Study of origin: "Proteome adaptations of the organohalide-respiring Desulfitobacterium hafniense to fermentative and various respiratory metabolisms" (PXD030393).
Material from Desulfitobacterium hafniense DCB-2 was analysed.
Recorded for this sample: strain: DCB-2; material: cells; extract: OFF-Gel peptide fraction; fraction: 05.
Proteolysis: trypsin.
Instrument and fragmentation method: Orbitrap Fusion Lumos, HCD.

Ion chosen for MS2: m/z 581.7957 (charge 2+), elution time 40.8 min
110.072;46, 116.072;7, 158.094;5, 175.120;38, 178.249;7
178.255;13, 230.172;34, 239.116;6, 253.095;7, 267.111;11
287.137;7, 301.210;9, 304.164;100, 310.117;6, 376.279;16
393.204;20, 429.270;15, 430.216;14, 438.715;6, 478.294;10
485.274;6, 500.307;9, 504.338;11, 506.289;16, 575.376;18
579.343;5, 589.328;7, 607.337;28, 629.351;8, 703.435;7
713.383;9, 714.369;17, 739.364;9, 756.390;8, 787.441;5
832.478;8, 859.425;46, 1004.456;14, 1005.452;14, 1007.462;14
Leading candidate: [+229.1629]-M[+31.9898]LTHDER
Reliability: fairly confident, 90%
Modified residues: a TMT 6/10/11-plex tag on the N-terminus and dioxidation on M1; Monoisotopic mass: 1161.5651 Da; Error: +10.1 ppm; Explained intensity: 61%; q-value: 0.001; Order not shown by the fragments: H4-D5
Labelled peaks: 110.07 imm(H); 158.09 y1-NH3; 175.12 y1; 230.17 tag ion; 239.12 int. TH; 253.10 int. HD; 287.14 y2-NH3; 304.16 y2; 393.20 b1; 430.22 b5++; 478.29 a2; 506.29 b2; 579.34 a3; 589.33 b3-H2O; 607.34 b3; 859.43 b5